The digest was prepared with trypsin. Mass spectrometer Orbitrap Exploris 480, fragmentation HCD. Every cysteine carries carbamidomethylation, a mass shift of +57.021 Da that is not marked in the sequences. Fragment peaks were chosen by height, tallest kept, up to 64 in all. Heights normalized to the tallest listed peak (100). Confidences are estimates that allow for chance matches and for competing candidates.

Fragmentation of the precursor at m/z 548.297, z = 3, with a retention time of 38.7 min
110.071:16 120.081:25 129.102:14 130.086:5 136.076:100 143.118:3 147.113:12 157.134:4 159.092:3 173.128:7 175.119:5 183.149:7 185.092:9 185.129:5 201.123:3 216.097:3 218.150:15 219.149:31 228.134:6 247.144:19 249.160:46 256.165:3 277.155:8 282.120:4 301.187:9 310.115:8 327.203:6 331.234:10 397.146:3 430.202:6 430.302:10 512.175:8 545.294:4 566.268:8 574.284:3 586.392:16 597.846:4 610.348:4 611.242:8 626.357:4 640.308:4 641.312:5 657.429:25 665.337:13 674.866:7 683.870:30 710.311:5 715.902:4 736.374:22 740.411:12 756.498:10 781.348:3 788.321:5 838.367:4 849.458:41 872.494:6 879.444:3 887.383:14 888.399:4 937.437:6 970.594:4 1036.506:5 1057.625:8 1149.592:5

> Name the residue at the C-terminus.
Lysine, written K.

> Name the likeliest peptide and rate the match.
YLN(deam)GHSDVVAGVVIAK 99%

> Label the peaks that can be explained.
H immonium: 110.07
y(1)-H2O+: 129.10
y(1)-NH3+: 130.09
Y immonium: 136.08
y(1)+: 147.11
int IA-CO: 157.13
int IA: 185.13
y(2)-NH3+: 201.12
y(2)+: 218.15
int VAG: 228.13
a(2)+: 249.16
int GVV: 256.17
b(2)+: 277.16
int GHS: 282.12
int N(deam)GH: 310.12
int VVAG: 327.20
y(3)+: 331.23
int N(deam)GHS: 397.15
y(4)+: 430.30
y(6)+: 586.39
y(12)++: 597.85
y(13)++: 626.36
y(7)+: 657.43
y(14)-H2O++: 674.87
y(14)++: 683.87
y(15)++: 740.41
y(8)+: 756.50
b(7)+: 788.32
b(8)+: 887.38
y(10)+: 970.59
y(11)+: 1057.63